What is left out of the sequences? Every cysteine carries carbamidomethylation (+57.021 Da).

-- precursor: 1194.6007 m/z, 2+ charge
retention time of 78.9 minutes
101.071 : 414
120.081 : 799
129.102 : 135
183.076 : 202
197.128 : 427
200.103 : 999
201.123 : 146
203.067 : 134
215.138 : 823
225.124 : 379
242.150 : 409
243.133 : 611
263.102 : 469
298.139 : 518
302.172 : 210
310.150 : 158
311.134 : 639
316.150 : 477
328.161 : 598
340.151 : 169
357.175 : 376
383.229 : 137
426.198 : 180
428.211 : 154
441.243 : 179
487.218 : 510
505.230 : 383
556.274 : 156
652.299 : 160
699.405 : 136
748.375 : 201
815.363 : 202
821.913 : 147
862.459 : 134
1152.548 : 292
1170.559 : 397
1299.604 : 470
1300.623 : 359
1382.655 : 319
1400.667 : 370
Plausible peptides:
1. ELFDFYNKLETIQAQLDSLT [probable, 90%]
PTMs: none; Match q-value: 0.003; From protein: COMM domain-containing protein 10 (COMMD10, Q9Y6G5); Location: 183-202
Peaks accounted for:
101.071 : 414 = imm(Q)
120.081 : 799 = imm(F)
129.102 : 135 = unknown
183.076 : 202 = unknown
197.128 : 427 = unknown
200.103 : 999 = unknown
201.123 : 146 = unknown
203.067 : 134 = unknown
215.138 : 823 = a2
225.124 : 379 = b2-H2O
242.150 : 409 = unknown
243.133 : 611 = b2
263.102 : 469 = unknown
298.139 : 518 = int LDS-H2O
302.172 : 210 = y3-H2O
310.150 : 158 = unknown
311.134 : 639 = unknown
316.150 : 477 = int LDS
328.161 : 598 = int QAQ
340.151 : 169 = unknown
357.175 : 376 = int QLD
383.229 : 137 = unknown
426.198 : 180 = unknown
428.211 : 154 = int AQLD
441.243 : 179 = int IQAQ
487.218 : 510 = b4-H2O
505.230 : 383 = b4
556.274 : 156 = unknown
652.299 : 160 = b5
699.405 : 136 = unknown
748.375 : 201 = b12-H2O 2+
815.363 : 202 = b6
821.913 : 147 = unknown
862.459 : 134 = unknown
1152.548 : 292 = unknown
1170.559 : 397 = unknown
1299.604 : 470 = b10
1300.623 : 359 = unknown
1382.655 : 319 = b11-H2O
1400.667 : 370 = b11

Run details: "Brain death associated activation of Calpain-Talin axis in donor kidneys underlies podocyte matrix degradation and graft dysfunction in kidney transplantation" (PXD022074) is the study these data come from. The sample material stems from Homo sapiens. Experimental condition: run type: fraction series; material: kidney cortex biopsy, pooled; fraction: gel slice 20. The digestion used trypsin. The experiment used Q Exactive HF as its mass spectrometer.